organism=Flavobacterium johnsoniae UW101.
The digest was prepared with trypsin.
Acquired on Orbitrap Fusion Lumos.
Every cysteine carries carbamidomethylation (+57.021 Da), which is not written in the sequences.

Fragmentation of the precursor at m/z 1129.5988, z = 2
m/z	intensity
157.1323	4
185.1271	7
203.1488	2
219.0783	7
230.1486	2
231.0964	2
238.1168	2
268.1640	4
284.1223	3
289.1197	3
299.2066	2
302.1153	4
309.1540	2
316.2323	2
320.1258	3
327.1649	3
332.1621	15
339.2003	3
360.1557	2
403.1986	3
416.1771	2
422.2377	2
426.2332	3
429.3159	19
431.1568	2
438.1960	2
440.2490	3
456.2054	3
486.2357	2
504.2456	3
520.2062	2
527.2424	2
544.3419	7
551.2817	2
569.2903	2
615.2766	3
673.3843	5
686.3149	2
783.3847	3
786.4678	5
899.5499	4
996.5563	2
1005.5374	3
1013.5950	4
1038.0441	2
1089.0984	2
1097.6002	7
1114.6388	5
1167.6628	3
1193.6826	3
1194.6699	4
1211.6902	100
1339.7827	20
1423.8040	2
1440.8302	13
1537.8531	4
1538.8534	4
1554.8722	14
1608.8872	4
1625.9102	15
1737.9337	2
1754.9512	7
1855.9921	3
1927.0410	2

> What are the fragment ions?
1211.6902 y10 | 1339.7827 y11 | 429.3159 y3 | 1625.9102 y14 | 332.1621 b3 | 1554.8722 y13 | 1440.8302 y12 | 1097.6002 p-CH4SO^2 | 544.3419 y4 | 185.1271 b2 | 1754.9512 y15 | 219.0783 internal-M[Oxidation]A | 786.4678 y6 | 1114.6388 y9 | 673.3843 y5 | 1194.6699 y10-NH3 | 157.1323 a2 | 268.1640 b3-CH4SO | 899.5499 y7 | 1538.8534 y13-NH3+i | 302.1153 internal-M[Oxidation]AT-H2O | 1013.5950 y8 | 1537.8531 y13-NH3 | 1608.8872 y14-NH3 | 403.1986 b4 | 1193.6826 y10-H2O | 1855.9921 y16 | 615.2766 b6-H2O | 504.2456 b5 | 339.2003 b4-CH4SO | 440.2490 b5-CH4SO | 320.1258 internal-M[Oxidation]AT | 426.2332 internal-PTNL | 486.2357 b5-H2O | 316.2323 y2 | 416.1771 internal-TEAN | 230.1486 internal-TK | 1423.8040 y12-NH3 | 299.2066 y2-NH3 | 1737.9337 y15-NH3 | 1927.0410 y17 | 569.2903 b6-CH4SO | 686.3149 b7-H2O | 203.1488 y1 | 996.5563 y8-NH3 | 231.0964 internal-TE

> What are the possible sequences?
AIM[Oxidation]ATEANTKPTNLIEDILR[Dimethyl], 0.90

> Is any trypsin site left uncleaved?
None.

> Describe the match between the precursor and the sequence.
Against the calculated m/z of 1129.6067, the error is -7.0 ppm.